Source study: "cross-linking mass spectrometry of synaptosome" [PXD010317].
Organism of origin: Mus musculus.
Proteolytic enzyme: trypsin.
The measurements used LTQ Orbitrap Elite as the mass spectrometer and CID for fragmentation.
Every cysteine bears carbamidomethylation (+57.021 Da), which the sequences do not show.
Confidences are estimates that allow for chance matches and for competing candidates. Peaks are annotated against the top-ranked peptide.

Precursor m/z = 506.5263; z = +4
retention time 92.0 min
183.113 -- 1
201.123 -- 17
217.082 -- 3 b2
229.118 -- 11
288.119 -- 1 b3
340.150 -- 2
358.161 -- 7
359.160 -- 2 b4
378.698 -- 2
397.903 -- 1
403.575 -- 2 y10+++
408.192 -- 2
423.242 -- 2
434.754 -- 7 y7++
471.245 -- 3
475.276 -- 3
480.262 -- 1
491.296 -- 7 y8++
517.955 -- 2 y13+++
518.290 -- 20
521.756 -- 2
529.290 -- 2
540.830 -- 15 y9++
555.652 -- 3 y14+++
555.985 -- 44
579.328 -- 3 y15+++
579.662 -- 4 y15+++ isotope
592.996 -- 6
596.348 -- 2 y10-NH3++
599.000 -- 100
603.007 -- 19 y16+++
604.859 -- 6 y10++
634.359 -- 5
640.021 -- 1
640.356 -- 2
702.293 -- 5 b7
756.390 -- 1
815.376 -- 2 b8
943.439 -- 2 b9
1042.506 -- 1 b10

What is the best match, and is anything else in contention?
1. SEAALDDLQVLPKPQDRK 99%